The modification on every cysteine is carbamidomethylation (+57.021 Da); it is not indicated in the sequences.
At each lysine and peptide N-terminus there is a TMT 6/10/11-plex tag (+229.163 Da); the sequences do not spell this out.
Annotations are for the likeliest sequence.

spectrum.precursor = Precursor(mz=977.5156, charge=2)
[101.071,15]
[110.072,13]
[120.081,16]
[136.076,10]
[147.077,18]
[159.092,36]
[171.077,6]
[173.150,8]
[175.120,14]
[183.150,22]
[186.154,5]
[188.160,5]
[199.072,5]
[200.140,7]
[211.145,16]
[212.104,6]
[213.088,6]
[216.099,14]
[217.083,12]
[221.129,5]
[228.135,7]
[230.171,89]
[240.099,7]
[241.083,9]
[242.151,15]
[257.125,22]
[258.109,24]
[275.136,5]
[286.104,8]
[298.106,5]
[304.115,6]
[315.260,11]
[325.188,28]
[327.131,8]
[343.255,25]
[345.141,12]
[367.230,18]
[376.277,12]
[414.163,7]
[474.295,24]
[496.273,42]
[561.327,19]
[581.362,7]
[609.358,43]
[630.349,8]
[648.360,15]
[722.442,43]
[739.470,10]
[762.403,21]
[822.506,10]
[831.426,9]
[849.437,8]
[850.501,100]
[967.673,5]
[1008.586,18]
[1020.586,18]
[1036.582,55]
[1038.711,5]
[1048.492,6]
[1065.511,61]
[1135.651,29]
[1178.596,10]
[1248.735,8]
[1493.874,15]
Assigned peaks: y1 (147.077); y2 (275.136); b1 (367.230); b2 (496.273); b3 (609.358); b4 (722.442); b5 (850.501); b6 (1036.582); b7 (1135.651); b8 (1248.735); y2-H2O (257.125); y2-NH3 (258.109); y3-NH3 (345.141); a3 (581.362); a5 (822.506); a6 (1008.586); int TDS-H2O (286.104); int TDS (304.115); immonium Q (101.071); immonium H (110.072); immonium W (159.092); whole tag (230.171)
Best candidate: HEILQWVLQTDSQQ
Estimated confidence: 99%
PTMs: only the fixed ones
Molecular formula: C84[13C]4H137N22[15N]O27
Precursor mass error: +0.4 ppm
Explained intensity: 54%
Source protein: Leucine-rich repeat-containing protein 59 (LRRC59, Q96AG4)
Protein's organism: Homo sapiens

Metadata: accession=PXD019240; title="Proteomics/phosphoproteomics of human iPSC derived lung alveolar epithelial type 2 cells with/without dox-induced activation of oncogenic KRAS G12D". Sample source (organism): Homo sapiens. Sample conditions: strain: iPSC line with NKX2-1 GFP and SFTPC tdTomato reporters; material: iPSC-derived alveolar epithelial type 2 cells; genotype: doxycycline-inducible KRAS G12D in AAVS1; extract: whole proteome; tmt mix: doxycycline vs vehicle. Proteolytic enzyme: trypsin. MS used: Q Exactive HF-X. Charge deconvolution was applied to those fragments whose charge was readable.